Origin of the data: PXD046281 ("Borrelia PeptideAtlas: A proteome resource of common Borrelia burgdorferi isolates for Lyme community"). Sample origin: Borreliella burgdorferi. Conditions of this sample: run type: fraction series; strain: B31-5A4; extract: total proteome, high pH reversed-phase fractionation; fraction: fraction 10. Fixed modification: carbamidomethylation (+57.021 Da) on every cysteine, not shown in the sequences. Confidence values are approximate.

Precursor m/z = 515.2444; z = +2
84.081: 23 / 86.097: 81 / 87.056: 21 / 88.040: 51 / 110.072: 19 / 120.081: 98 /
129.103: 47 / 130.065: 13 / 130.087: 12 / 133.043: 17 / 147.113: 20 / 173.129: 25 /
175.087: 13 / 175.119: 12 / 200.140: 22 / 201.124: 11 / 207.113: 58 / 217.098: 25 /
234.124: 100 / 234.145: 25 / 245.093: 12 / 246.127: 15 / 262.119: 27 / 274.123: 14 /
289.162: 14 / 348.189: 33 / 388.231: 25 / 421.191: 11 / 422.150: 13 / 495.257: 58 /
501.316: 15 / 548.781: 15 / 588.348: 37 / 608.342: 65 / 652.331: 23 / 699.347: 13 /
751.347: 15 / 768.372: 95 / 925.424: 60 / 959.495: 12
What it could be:
  NFCLFNSK [very high]
Modifications: only the fixed ones
Mass error: -0.7 ppm
Share of listed intensity explained: 63%
Backbone bonds with an ion: 6 of 7
Order taken from the database: N1-F2
What each peak is: 84.081 -> imm(K-NH3), 86.097 -> imm(L/I), 87.056 -> a1, 120.081 -> imm(F), 129.103 -> y1-H2O, 130.087 -> y1-NH3, 133.043 -> imm(C(cam)), 147.113 -> y1, 234.124 -> a2, 234.145 -> y2, 245.093 -> b2-NH3, 246.127 -> int(CL-CO), 262.119 -> b2, 274.123 -> int(CL), 348.189 -> y3, 421.191 -> int(FCL), 422.150 -> b3, 495.257 -> y4, 608.342 -> y5, 751.347 -> y6-NH3, 768.372 -> y6